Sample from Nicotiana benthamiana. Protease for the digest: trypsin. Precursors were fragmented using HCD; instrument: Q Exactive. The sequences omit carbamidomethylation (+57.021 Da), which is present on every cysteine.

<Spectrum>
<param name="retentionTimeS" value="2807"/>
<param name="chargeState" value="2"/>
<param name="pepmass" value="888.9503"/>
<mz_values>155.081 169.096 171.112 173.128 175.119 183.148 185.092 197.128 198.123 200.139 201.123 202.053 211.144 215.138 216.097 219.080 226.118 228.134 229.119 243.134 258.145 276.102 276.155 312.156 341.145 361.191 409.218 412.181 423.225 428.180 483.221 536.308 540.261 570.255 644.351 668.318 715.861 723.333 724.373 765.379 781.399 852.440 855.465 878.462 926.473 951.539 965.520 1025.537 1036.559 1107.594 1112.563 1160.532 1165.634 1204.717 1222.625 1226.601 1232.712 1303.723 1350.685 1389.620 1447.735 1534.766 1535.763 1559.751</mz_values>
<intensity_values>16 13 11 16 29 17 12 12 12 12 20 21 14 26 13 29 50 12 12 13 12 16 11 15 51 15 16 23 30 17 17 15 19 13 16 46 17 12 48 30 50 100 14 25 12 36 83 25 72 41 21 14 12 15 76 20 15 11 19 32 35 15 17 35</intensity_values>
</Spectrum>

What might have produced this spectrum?
EISPQDAALAIQMSFR - secure

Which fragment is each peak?
* 173.128 = internal IS-28
* 175.119 = y1
* 185.092 = internal SP
* 198.123 = internal PQ-28
* 201.123 = internal IS
* 215.138 = a2
* 219.080 = internal MS
* 226.118 = internal PQ
* 243.134 = b2
* 312.156 = b3-18
* 341.145 = internal PQD
* 409.218 = y3
* 412.181 = internal PQDA
* 428.180 = internal SPQD
* 483.221 = internal PQDAA
* 540.261 = y4
* 668.318 = y5
* 715.861 = y13-17^2+
* 723.333 = b7-18
* 724.373 = y13^2+
* 781.399 = y6
* 852.440 = y7
* 965.520 = y8
* 1036.559 = y9
* 1107.594 = y10
* 1222.625 = y11
* 1350.685 = y12
* 1447.735 = y13
* 1534.766 = y14
* 1535.763 = y14 M+1

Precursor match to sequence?
Calc. m/z 888.9511, error -0.9 ppm.

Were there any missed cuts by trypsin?
No site was missed.

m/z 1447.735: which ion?
At m/z 1447.735: y13, corresponding to the last 13 residues (PQDAALAIQMSFR), charge 1+.